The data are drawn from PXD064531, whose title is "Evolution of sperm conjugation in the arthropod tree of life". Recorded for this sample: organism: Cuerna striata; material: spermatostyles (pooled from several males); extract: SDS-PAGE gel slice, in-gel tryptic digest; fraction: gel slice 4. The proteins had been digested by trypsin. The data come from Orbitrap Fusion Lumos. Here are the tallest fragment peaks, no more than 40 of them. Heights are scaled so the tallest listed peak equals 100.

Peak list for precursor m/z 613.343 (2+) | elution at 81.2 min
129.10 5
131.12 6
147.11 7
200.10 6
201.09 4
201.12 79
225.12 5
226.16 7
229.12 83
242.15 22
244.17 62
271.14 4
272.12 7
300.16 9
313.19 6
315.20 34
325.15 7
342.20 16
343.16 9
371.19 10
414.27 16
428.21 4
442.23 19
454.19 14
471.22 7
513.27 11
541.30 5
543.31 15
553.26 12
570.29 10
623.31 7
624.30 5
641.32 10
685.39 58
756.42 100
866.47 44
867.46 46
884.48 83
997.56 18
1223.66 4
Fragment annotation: 147.11 [y1 +K], 244.17 [y2 +P], 315.20 [y3 +A], 414.27 [y4 +V], 543.31 [y5 +E], 685.39 [y7 +AA], 756.42 [y8 +A], 884.48 [y9 +Q], 997.56 [y10 +I], 229.12 [b2 +DL], 342.20 [b3 +I], 541.30 [b5 +QA], 129.10 [y1-H2O], 226.16 [y2-H2O], 866.47 [y9-H2O], 867.46 [y9-NH3], 201.12 [a2], 200.10 [internal QA], 201.09 [internal AE], 242.15 [internal IQ], 271.14 [internal QAA], 272.12 [internal AAE], 300.16 [internal AEV], 313.19 [internal IQA], 343.16 [internal AAAE], 371.19 [internal AAEV]
Peptide: DLIQAAAEVAPK
ID confidence: 99%
Competing matches: nothing close
Modifications: none; Calculated monoisotopic mass: 1224.6714 Da; Matched intensity: 86%; Bonds covered: 9 of 11; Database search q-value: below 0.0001; From protein: Malate dehydrogenase (g.17591, A0A1B6F1E5); Observed mass: 1224.671 Da